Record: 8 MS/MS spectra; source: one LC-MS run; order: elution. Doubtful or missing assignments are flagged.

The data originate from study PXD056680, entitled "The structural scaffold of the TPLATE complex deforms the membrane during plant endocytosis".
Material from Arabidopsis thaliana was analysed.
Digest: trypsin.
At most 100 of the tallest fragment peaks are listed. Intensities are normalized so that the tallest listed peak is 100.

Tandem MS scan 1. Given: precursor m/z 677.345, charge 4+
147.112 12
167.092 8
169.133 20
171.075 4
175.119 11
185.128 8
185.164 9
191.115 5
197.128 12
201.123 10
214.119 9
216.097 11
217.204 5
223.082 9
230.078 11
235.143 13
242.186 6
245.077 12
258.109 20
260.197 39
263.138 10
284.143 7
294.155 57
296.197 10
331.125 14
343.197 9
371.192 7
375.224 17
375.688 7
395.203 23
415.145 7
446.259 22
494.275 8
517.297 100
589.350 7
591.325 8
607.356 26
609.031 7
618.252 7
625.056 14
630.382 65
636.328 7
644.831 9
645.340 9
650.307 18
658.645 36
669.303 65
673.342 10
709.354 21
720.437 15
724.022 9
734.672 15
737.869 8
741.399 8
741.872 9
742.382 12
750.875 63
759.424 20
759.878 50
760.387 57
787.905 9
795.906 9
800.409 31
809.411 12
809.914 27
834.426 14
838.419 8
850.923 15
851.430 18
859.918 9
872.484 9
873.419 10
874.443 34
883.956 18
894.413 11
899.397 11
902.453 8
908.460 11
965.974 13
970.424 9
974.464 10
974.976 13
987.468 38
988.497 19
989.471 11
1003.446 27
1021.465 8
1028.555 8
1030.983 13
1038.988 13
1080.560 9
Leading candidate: VH(+57.02)TVLISTQHDETVTNDEIAADLK
Chance of being right: 65%
Also possible: (+57.02)-VHTVLISTQHDETVTNDEIAADLK (prob. 5%)
Positional isomers that this scan does not fully resolve.
Peak labels, taking the likeliest candidate:
147.11 → y1
185.13 → internal IA
201.12 → internal TV
216.10 → internal TN
230.08 → internal ND
242.19 → y2-H2O
245.08 → internal DE
258.11 → internal AAD
260.20 → y2
294.16 → b2
331.13 → internal TND
371.19 → internal IAAD
375.22 → y3
395.20 → b3
446.26 → y4
494.28 → b4
517.30 → y5
589.35 → b5-H2O
607.36 → b5
630.38 → y6
636.33 → b11-NH3 2+
644.83 → b11 2+
645.34 → y12 2+
709.35 → b12 2+
720.44 → b6
750.88 → b13-H2O 2+
759.42 → y7
759.88 → b13 2+
800.41 → b14-H2O 2+
809.41 → b14 2+
850.92 → b15-H2O 2+
851.43 → b15-NH3 2+
874.44 → y8
965.97 → b17-NH3 2+
974.46 → b17 2+
988.50 → y9
1038.99 → b18 2+

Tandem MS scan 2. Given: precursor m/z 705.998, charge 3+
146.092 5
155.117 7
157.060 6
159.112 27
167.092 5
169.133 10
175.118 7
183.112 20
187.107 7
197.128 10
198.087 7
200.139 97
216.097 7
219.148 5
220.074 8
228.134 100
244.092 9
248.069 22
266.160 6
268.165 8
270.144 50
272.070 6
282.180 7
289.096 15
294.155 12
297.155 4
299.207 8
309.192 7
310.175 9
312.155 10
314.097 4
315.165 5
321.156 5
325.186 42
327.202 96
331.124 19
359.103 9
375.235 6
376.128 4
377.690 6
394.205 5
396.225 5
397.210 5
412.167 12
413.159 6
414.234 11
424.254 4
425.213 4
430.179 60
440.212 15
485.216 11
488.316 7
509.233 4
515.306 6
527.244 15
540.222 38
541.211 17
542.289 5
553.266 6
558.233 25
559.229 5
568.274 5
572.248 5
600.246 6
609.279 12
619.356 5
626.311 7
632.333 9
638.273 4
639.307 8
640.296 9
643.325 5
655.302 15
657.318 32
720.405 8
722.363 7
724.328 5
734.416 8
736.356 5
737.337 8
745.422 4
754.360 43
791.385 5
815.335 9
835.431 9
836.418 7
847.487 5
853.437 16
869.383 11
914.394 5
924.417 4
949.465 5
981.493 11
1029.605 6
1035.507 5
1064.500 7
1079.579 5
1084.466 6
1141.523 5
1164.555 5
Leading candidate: H(+57.02)VWELSDQDNDTMLSLR
Chance of being right: 25%
Also possible: (+57.02)-HVWELSDQDNDTMLSLR (prob. 15%)
Positional isomers that this scan does not fully resolve.
Peak labels, taking the likeliest candidate:
167.09 → a1
175.12 → y1
266.16 → a2
294.16 → b2
375.24 → y3
488.32 → y4
609.28 → b4
619.36 → y5
720.41 → y6
722.36 → b5
754.36 → y13 2+
791.39 → b6-H2O
835.43 → y7
924.42 → b7
949.47 → y8
1064.50 → y9

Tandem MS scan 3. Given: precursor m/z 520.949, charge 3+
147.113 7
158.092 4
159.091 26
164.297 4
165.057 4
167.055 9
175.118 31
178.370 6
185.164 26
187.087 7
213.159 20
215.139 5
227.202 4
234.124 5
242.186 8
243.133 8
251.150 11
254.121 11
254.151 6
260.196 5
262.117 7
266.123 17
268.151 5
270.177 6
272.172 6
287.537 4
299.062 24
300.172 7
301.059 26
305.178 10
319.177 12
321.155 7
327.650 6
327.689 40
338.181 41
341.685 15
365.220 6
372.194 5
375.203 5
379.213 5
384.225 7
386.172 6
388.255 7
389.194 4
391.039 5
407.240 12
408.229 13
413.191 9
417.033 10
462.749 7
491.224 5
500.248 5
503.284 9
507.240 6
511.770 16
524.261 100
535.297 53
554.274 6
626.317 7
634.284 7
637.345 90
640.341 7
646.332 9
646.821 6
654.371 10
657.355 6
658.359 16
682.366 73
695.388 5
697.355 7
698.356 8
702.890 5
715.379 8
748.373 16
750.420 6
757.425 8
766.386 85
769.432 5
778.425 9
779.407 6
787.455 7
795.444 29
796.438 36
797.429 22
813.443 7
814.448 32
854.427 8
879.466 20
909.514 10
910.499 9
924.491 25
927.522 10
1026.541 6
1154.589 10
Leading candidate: (+57.02)-VIHQFLELWYR
Chance of being right: 50%
Also possible: VIH(+57.02)QFLELWYR (prob. 20%)
Positional isomers that this scan does not fully resolve.
Peak labels, taking the likeliest candidate:
158.09 → y1-NH3
159.09 → W immonium
175.12 → y1
215.14 → internal LE-CO
242.19 → a2
243.13 → internal LE
251.15 → internal IH
254.12 → y3-NH3 2+
266.12 → internal HQ
268.15 → b4 2+
270.18 → b2
300.17 → internal LW
319.18 → y4 2+
321.16 → y2-NH3
338.18 → y2
341.69 → b5 2+
407.24 → b3
413.19 → internal HQF
462.75 → b7 2+
503.28 → internal FLEL
507.24 → y3-NH3
524.26 → y3
535.30 → b4
637.35 → y4
646.33 → y9 2+
654.37 → a5
682.37 → b5
748.37 → y5-H2O
766.39 → y5
778.43 → b6-NH3
795.44 → b6
879.47 → y6
924.49 → b7
1026.54 → y7
1154.59 → y8

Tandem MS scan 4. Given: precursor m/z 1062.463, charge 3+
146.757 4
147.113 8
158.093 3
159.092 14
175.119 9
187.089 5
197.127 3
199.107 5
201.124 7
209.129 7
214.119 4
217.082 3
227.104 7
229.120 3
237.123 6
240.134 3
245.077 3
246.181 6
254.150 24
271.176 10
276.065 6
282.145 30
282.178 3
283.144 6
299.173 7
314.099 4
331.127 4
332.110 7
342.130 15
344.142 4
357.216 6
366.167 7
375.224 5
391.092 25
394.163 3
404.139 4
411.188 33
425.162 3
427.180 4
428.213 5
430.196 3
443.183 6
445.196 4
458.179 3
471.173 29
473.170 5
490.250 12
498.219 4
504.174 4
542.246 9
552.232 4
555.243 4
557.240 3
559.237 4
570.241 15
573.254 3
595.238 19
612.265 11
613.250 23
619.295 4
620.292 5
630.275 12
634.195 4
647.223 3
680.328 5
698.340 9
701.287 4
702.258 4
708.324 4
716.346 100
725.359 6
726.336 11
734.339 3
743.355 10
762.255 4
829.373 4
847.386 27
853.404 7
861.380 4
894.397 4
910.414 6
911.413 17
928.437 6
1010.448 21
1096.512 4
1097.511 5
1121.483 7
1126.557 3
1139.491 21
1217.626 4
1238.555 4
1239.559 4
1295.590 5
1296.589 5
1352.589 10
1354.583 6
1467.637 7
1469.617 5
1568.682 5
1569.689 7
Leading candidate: (+57.02)-QIESDIQGWC(+57.02)DDLTDGGVEYMPEDEVK
Chance of being right: 35%
Peak labels:
147.11 → y1
158.09 → a1
159.09 → W immonium
199.11 → internal PE-CO
201.12 → internal DI-CO
214.12 → internal GGV
217.08 → internal ES
227.10 → internal PE
229.12 → internal DI
245.08 → internal ED
246.18 → y2
271.18 → a2
276.07 → internal C(+57.02)D
282.15 → b2-NH3
299.17 → b2
314.10 → internal ESD-H2O
331.13 → internal TDGG
332.11 → internal ESD
342.13 → internal PED
344.14 → internal DDL
357.22 → y3-H2O
375.22 → y3
391.09 → internal C(+57.02)DD
404.14 → internal GWC(+57.02)
411.19 → b3-NH3
428.21 → b3
445.20 → internal IESD
471.17 → internal PEDE
473.17 → internal MPED
490.25 → y4
498.22 → b4-NH3
504.17 → internal C(+57.02)DDL
570.24 → y9 2+
612.27 → b5-H2O
613.25 → b5-NH3
619.30 → y5
630.28 → b5
698.34 → y6-H2O
716.35 → y6
726.34 → b6-NH3
743.36 → b6
829.37 → y7-H2O
847.39 → y7
853.40 → b7-H2O
910.41 → b8-H2O
911.41 → b8-NH3
928.44 → b8
1010.45 → y8
1096.51 → b9-H2O
1097.51 → b9-H2O iso1
1121.48 → y9-H2O
1139.49 → y9
1238.56 → y10
1239.56 → y10 iso1
1295.59 → y11
1296.59 → y11 iso1
1352.59 → y12
1467.64 → y13
1568.68 → y14
1569.69 → y14 iso1

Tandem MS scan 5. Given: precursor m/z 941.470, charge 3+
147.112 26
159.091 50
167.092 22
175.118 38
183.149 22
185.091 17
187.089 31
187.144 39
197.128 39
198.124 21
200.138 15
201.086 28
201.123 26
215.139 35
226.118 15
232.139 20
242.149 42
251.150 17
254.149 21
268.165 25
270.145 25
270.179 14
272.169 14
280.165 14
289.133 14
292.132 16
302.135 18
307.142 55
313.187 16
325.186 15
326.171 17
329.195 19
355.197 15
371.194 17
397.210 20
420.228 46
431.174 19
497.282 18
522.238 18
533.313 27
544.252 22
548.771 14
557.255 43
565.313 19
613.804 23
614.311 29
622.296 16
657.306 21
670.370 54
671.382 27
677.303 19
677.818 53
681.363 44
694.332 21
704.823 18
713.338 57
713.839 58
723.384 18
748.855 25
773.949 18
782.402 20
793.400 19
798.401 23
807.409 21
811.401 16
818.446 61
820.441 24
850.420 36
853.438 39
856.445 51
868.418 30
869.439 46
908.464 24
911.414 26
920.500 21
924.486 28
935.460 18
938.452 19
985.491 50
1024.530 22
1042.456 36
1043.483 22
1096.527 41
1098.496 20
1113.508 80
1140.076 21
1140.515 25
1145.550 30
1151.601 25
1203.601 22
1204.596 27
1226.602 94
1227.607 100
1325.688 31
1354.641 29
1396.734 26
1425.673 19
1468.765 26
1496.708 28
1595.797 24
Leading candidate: LTAEETEHMALQAAVLQ(+0.98)EWHILC(+57.02)K
Chance of being right: 95%
Share of listed intensity explained: 53%
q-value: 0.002
Peak labels:
147.11 → y1
159.09 → W immonium
187.14 → a2
197.13 → b2-H2O
201.09 → internal AE
215.14 → b2
242.15 → internal LQ
251.15 → internal HI
268.17 → b3-H2O
289.13 → y2-H2O
302.14 → internal TAE
307.14 → y2
313.19 → internal ALQ
397.21 → b4-H2O
420.23 → y3
431.17 → internal TAEE
533.31 → y4
544.25 → b5
548.77 → y8-H2O 2+
557.26 → b10 2+
614.31 → y9 2+
670.37 → y5
677.82 → b12 2+
704.82 → b13-NH3 2+
713.34 → b13 2+
713.84 → b13 2+ iso1
748.86 → b14 2+
798.40 → b15 2+
856.45 → y6
911.41 → b8
935.46 → p-H2O 3+
985.49 → y7
1042.46 → b9
1096.53 → y8-H2O
1113.51 → b10
1140.08 → y19 2+
1145.55 → b20 2+
1204.60 → y20 2+
1227.61 → y9
1354.64 → b12
1425.67 → b13
1468.77 → y12
1496.71 → b14
1595.80 → b15

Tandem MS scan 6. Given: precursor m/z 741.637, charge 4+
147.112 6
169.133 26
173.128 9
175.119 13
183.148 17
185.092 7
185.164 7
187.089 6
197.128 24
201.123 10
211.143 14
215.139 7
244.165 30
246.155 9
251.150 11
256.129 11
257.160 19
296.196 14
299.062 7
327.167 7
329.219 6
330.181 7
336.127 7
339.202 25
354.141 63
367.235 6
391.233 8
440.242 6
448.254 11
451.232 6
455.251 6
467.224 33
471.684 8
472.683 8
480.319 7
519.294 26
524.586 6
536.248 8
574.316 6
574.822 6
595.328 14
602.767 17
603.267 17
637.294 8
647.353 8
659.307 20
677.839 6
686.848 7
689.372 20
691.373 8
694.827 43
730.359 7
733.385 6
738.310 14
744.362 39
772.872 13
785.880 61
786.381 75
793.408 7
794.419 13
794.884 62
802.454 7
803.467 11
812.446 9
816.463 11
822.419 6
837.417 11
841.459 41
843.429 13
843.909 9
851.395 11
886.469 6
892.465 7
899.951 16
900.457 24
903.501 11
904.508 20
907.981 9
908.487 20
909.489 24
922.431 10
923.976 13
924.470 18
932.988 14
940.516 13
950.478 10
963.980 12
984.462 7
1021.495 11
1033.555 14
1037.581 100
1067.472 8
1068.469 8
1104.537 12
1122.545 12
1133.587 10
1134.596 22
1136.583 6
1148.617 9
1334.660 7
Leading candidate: SEHISSD(-18.01)TEVHLAVTPLQPVVFFGFPK
Chance of being right: 40%
Also possible: SEHIS(-18.01)SDTEVHLAVTPLQPVVFFGFPK (prob. 20%); SEHISS(-18.01)DTEVHLAVTPLQPVVFFGFPK (prob. 15%); SEHISSDT(-18.01)EVHLAVTPLQPVVFFGFPK (prob. 5%)
Positional isomers that this scan does not fully resolve.
Peak labels, taking the likeliest candidate:
147.11 → y1
169.13 → internal PV-CO
173.13 → internal IS-CO
183.15 → internal PL-CO
197.13 → internal PV
201.12 → internal IS
211.14 → internal PL
244.17 → y2
251.15 → internal HI
296.20 → internal PVV
336.13 → b3-H2O
339.20 → internal PLQ
354.14 → b3
391.23 → y3
448.25 → y4
451.23 → internal VFFG
467.22 → b4
519.29 → y9 2+
536.25 → b5-H2O
595.33 → y5
602.77 → b11 2+
603.27 → b11 2+ iso1
647.35 → internal PVVFFG
659.31 → b12 2+
694.83 → b13 2+
738.31 → b7
744.36 → b14 2+
785.88 → b15-H2O 2+
786.38 → b15-H2O 2+ iso1
794.88 → b15 2+
841.46 → y7
899.95 → b17 2+
900.46 → b17 2+ iso1
940.52 → y8
963.98 → b18 2+
1037.58 → y9
1067.47 → b10
1068.47 → b10 iso1
1148.62 → y10-NH3

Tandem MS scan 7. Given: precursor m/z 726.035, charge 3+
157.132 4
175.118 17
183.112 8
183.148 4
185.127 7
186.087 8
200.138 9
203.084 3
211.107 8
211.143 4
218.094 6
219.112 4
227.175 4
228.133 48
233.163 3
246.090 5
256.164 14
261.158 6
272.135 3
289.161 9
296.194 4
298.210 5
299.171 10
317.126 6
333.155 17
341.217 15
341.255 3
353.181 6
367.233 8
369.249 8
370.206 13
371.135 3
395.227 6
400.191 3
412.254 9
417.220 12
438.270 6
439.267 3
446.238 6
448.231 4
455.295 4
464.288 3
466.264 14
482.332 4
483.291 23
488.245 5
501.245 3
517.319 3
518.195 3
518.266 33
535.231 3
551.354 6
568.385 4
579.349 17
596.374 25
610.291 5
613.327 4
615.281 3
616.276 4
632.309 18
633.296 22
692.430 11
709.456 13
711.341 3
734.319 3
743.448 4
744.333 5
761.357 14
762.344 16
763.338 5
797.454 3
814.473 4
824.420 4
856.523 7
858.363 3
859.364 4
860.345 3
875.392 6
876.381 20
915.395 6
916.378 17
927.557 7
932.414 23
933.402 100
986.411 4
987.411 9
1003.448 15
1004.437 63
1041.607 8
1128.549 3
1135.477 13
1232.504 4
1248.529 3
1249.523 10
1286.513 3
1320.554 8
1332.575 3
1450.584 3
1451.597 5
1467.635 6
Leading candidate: LNLAALIFANMAGNEN(+0.98)TQNR
Chance of being right: 55%
Also possible: LNLAALIFANMAGN(+0.98)ENTQNR (prob. 40%)
Positional isomers that this scan does not fully resolve.
Peak labels, taking the likeliest candidate:
157.13 → internal LA-CO
175.12 → y1
185.13 → internal LA
186.09 → internal AN
200.14 → a2
203.08 → internal MA
211.11 → b2-NH3
218.09 → internal NM-CO
219.11 → internal FA
227.18 → internal LI
228.13 → b2
233.16 → internal IF-CO
246.09 → internal NM
256.16 → internal LAA
261.16 → internal IF
272.14 → y2-NH3
289.16 → y2
298.21 → internal ALI
299.17 → internal NLA
317.13 → internal ANM
333.16 → internal FAN
341.22 → b3
369.25 → internal LAAL
370.21 → internal NLAA
395.23 → b4-NH3
400.19 → y3-NH3
412.25 → b4
417.22 → y3
446.24 → internal IFAN
455.30 → a5
466.26 → b5-NH3
483.29 → b5
501.25 → y4-NH3
518.27 → y4
568.39 → a6
579.35 → b6-NH3
596.37 → b6
615.28 → y5-H2O
616.28 → y5-NH3
633.30 → y5
692.43 → b7-NH3
709.46 → b7
734.32 → y13 2+
744.33 → y6-H2O
762.34 → y6
856.52 → b8
858.36 → y7-H2O
859.36 → y7-NH3
876.38 → y7
915.40 → y8-H2O
916.38 → y8-NH3
927.56 → b9
933.40 → y8
987.41 → y9-NH3
1004.44 → y9
1041.61 → b10
1135.48 → y10
1232.50 → y11-NH3
1249.52 → y11
1320.55 → y12
1450.58 → y13-NH3
1451.60 → y13-NH3 iso1
1467.64 → y13

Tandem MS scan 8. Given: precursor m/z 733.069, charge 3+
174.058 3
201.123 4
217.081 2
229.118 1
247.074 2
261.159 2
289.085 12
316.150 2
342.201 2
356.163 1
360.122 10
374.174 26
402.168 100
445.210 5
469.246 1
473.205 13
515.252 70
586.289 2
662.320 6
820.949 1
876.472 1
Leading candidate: TDVIQALGGVEGILEH(+57.02)TLFK
Chance of being right: 25%
Also possible: TDVIQALGGVEGILE(+57.02)HTLFK (prob. 5%)
Positional isomers that this scan does not fully resolve.
Peak labels, taking the likeliest candidate:
217.08 → b2
316.15 → b3
820.95 → y15 2+
876.47 → y16-NH3 2+